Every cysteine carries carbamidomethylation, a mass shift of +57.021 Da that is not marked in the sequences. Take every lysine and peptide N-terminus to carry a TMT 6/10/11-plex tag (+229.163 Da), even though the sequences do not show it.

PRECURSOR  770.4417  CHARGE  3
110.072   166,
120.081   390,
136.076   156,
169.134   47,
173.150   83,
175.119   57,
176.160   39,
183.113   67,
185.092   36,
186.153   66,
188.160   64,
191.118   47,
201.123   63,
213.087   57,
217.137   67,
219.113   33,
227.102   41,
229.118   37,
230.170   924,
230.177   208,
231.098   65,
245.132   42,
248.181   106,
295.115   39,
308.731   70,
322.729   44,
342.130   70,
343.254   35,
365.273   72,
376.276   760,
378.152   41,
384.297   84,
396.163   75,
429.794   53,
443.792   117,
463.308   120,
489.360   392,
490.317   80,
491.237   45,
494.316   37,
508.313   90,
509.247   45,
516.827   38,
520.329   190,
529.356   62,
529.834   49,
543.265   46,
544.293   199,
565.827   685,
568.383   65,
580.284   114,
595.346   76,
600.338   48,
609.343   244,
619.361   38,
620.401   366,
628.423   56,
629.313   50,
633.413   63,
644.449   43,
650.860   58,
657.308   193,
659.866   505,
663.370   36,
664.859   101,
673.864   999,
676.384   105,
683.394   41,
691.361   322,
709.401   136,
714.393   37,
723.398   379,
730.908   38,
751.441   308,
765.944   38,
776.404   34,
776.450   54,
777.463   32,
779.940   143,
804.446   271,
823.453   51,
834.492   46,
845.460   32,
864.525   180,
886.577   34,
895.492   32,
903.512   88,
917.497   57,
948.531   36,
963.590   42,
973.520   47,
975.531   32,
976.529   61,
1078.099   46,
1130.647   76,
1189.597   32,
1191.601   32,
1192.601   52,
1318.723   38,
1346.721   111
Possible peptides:
- GKIEEDSEVLMMIK	very high, 99%
Mods: only the fixed ones; Elemental formula: C93[13C]12H180N19[15N]3O30S2; Monoisotopic mass: 2308.2991 Da; Error: +1.8 ppm; Explained intensity: 51%; Backbone bonds with an ion: 11 of 13; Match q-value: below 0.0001; Protein match: Protein CutA (CUTA, O60888); Position in protein: 111-124; Protein's organism: Homo sapiens; Observed mass: 2308.303 Da
Matched peaks: internal EV-CO = 201.12 | internal LM-CO = 217.14 | internal EV = 229.12 | cleaved tag = 230.17 | internal LM = 245.13 | b2++ = 322.73 | y1+ = 376.28 | b4++ = 443.79 | y2+ = 489.36 | b5++ = 508.31 | b6++ = 565.83 | b7-H2O++ = 600.34 | b7++ = 609.34 | y3+ = 620.40 | b2+ = 644.45 | b8-H2O++ = 664.86 | b8++ = 673.86 | b9-H2O++ = 714.39 | b9++ = 723.40 | y4+ = 751.44 | b10++ = 779.94 | b11++ = 845.46 | y5+ = 864.53 | b4+ = 886.58 | y6+ = 963.59 | b6+ = 1130.65 | a8+ = 1318.72 | b8+ = 1346.72

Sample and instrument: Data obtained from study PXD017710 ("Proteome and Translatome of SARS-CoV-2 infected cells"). Organism(s): Homo sapiens. Human cells were infected with SARS-CoV-2 and their proteome and translatome were profiled at 2, 6, 10 and 24 hours after infection. Samples were multiplexed with TMT labelling, with a bridge channel of control sample, and the pooled multiplex was fractionated by high-pH reversed-phase chromatography. Recorded for this sample: run type: fraction series; material: cells; fraction: 4. The proteins were cleaved with trypsin. Peptides were fragmented with HCD and the spectra were recorded on Q Exactive HF.